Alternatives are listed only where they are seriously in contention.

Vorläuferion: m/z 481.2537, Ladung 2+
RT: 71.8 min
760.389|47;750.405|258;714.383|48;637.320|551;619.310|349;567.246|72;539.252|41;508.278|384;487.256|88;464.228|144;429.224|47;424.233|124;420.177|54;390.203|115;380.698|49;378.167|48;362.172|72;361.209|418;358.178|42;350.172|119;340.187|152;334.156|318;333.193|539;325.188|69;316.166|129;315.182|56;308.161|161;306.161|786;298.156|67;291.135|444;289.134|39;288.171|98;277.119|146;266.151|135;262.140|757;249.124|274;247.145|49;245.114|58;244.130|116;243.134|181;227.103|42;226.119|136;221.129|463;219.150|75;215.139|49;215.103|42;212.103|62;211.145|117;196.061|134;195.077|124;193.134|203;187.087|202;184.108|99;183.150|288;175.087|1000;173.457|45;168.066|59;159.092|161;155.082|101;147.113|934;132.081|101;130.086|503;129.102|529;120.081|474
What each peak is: y1 = 147.113; y2 = 262.140; y3 = 361.209; y4 = 508.278; y5 = 637.320; y6 = 750.405; y7^2+ = 424.233; b2 = 212.103; b3 = 325.188; y1-H2O = 129.102; y1-NH3 = 130.086; y2-H2O = 244.130; y2-NH3 = 245.114; y5-H2O = 619.310; b2-NH3 = 195.077; b3-NH3 = 308.161; a2 = 184.108; internal PL-CO = 183.150; internal PL = 211.145; internal VD = 215.103; internal LE-CO = 215.139; internal FV-CO = 219.150; internal LE = 243.134; internal FV = 247.145; internal EF-CO = 249.124; internal EF = 277.119; internal PLE = 340.187; internal FVD = 362.172; internal LEF = 390.203; internal PLEF = 487.256; immonium F = 120.081
Candidate peptides: {"NPLEFVDK": "99%"}
PTMs: none
Elemental formula: C44H68N10O14
Calculated monoisotopic mass: 960.4916 Da
Bonds covered: 7 of 7
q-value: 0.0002
Taxon: Fusobacterium nucleatum
Measured neutral mass: 960.493 Da

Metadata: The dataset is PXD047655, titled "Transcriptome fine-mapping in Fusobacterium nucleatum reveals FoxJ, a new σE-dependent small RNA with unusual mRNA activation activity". The origin of the sample is Fusobacterium nucleatum subsp. nucleatum ATCC 23726. The sample: strain: ATCC 23726; material: cells; genome: NZ_CP028109.1. Proteins were digested with trypsin. The fragmentation method was HCD, and the measurements were made on Orbitrap Fusion.